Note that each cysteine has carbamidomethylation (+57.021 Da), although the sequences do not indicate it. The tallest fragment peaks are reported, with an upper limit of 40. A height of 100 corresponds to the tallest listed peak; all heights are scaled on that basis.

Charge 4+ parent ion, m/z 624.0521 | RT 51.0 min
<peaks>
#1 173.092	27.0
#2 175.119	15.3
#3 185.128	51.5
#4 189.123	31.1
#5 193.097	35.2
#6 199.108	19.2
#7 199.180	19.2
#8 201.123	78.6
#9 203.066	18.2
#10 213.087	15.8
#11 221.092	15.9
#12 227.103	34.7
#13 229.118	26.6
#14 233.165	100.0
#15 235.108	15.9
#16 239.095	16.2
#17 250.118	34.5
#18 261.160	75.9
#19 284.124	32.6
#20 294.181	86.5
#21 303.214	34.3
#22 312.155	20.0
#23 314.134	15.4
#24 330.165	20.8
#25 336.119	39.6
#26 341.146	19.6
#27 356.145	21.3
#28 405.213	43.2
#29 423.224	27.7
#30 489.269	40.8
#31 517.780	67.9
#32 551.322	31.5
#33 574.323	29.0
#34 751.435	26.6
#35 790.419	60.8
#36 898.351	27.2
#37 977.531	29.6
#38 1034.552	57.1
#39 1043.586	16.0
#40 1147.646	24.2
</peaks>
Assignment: AISDFGPADIGYDIGPESIKEFK + an aluminium ion in place of three protons (+23.958 Da) (site open) - possible
Observed mass: 2492.179 Da
Fragment ions: 294.181 = y2, 423.224 = y3, 551.322 = y4, 751.435 = y6, 977.531 = y8, 489.269 = y8(2+), 1034.552 = y9, 517.780 = y9(2+), 1147.646 = y10, 574.323 = y10(2+), 185.128 = b2, 898.351 = b9, 405.213 = y3-H2O, 284.124 = int GPE, 312.155 = int ESI-H2O, 314.134 = int PES, 330.165 = int ESI, 336.119 = int GYD

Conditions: Experimental condition: organism: SEM1b microbial consortium (Ruminiclostridium thermocellum, Coprothermobacter proteolyticus, Methanothermobacter thermautotrophicus and others); material: cells from culture; medium: spruce cellulose medium; time: 23 h. The sample was digested using trypsin. Instrument: Q Exactive (fragmentation by HCD).